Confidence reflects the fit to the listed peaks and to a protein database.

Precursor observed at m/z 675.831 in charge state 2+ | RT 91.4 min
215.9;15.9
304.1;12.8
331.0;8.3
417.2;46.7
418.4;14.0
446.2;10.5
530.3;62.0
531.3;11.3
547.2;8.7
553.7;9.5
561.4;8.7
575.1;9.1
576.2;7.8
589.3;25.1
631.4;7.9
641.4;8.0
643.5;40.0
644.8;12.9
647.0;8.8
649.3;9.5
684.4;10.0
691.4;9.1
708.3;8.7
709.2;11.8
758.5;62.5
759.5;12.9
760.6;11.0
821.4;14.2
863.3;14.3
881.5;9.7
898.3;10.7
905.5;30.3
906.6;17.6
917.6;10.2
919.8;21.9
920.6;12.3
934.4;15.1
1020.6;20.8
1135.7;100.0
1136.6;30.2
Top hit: SQDDFDLLLER
Reliability: 99%
Mods: none | Formula: C58H91N15O22 | Theoretical neutral mass: 1349.6463 Da | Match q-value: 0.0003 | Residues the ladder does not order: S1-Q2, E10-R11
Assigned peaks:
mz,ion
1135.7,y9
758.5,y6
530.3,y4
417.2,y3
643.5,y5
905.5,y7
1136.6,y9 iso1
1020.6,y8
906.6,y7 iso1
934.4,b8
821.4,b7
418.4,y3 iso1
759.5,y6 iso1
304.1,y2
531.3,y4 iso1
446.2,b4
575.1,b5-H2O
708.3,b6
331.0,b3

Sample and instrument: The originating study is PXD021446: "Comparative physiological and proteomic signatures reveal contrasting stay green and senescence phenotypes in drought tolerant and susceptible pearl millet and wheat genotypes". The study covers Triticum aestivum and [Pennisetum] glaucum subsp. monodii. Conditions of this sample: extract: total protein, SDS-PAGE pre-fractionated, in-gel tryptic digest. Proteolytic enzyme: trypsin. Which instrument and fragmentation? LTQ Orbitrap Elite and CID. Fragment masses are of low resolution, good to about 0.5 m/z.